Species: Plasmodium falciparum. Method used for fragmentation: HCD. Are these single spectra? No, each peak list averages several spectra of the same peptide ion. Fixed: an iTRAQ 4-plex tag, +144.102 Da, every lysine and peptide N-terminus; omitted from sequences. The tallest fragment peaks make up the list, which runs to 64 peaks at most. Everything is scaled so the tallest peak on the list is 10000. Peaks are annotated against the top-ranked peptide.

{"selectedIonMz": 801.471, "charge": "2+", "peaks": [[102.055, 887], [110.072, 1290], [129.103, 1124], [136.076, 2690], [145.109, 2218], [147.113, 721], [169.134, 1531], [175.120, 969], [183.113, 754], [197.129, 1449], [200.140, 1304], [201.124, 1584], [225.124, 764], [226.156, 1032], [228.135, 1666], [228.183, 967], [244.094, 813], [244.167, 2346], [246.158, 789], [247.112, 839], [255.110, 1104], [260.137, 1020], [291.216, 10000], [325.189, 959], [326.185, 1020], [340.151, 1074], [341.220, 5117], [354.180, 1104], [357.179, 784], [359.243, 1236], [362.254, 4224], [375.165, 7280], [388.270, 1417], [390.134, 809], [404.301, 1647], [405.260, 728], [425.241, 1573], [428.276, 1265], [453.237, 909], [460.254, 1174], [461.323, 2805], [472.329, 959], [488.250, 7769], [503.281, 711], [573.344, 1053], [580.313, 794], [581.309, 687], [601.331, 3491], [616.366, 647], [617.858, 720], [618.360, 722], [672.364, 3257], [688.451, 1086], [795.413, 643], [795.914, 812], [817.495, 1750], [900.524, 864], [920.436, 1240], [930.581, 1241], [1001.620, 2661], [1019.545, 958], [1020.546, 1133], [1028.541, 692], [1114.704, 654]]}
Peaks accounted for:
291.216 y1 +K
362.254 y2 +A
461.323 y3 +V
688.451 y5 +NI
817.495 y6 +E
930.581 y7 +I
1001.620 y8 +A
1114.704 y9 +I
260.137 b1 +D
375.165 b2 +D
488.250 b3 +L
601.331 b4 +I
1028.541 b8
460.254 a3
573.344 a4
200.140 internal NI-CO
228.135 internal NI
244.094 internal EN
357.179 internal IEN
102.055 immonium E
145.109 cleaved tag
Suggested sequence: DDLIAIENIVAK - very high
Calculated mass: 1600.9280 Da
Matched intensity: 51%
Residues the ladder does not order: none